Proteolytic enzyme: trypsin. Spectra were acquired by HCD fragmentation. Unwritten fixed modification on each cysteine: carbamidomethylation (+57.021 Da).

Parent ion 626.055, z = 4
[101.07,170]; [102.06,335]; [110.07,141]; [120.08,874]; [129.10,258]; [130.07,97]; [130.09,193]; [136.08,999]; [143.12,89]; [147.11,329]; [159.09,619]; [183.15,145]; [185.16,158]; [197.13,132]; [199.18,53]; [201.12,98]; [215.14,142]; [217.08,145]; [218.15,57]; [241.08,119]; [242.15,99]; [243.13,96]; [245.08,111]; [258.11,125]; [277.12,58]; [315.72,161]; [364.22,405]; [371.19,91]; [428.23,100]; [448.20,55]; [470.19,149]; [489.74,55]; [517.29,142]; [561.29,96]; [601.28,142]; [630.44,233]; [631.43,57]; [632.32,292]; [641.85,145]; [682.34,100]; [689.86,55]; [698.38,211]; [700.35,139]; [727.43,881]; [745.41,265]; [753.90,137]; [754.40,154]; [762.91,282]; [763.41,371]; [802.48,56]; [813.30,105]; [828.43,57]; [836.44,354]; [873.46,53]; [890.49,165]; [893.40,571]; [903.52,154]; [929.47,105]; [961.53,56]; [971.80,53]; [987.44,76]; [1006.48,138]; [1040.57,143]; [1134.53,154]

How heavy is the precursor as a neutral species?
2500.191 Da, which is the difference m/z − 1.00728 multiplied by 4.

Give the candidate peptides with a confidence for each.
LGDEDNWFEINQHTGDLRTLK (99%)

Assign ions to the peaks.
101.07 = Imm-Q; 102.06 = Imm-E; 110.07 = Imm-H; 120.08 = Imm-F; 129.10 = y1-H2O+; 130.09 = y1-NH3+; 143.12 = a2+; 147.11 = y1+; 159.09 = Imm-W; 197.13 = int. TL-H2O; 215.14 = int. TL; 217.08 = int. DE-CO; 243.13 = int. EI; 245.08 = int. DE; 277.12 = int. FE; 315.72 = y5++; 364.22 = y6-H2O++; 428.23 = y11+++; 630.44 = y5+; 641.85 = y11++; 689.86 = y12-NH3++; 698.38 = y12++; 727.43 = y6-H2O+; 753.90 = y13-H2O++; 754.40 = y13-NH3++; 762.91 = y13++; 763.41 = y13++ 13C; 802.48 = y7+; 813.30 = b7-NH3+; 836.44 = y14++; 903.52 = y8+; 929.47 = y15++; 1040.57 = y9+

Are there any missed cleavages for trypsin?
Yes: after R18 (1 in all).

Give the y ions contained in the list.
y1, y5, y7, y8, y9, y11, y12, y13, y14 and y15.

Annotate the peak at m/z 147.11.
The ion y1+ gives the peak at m/z 147.11; it corresponds to the last residue (K), charge 1+.

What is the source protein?
Desmocollin-1 (DSC1, Q08554), residues 511 to 531.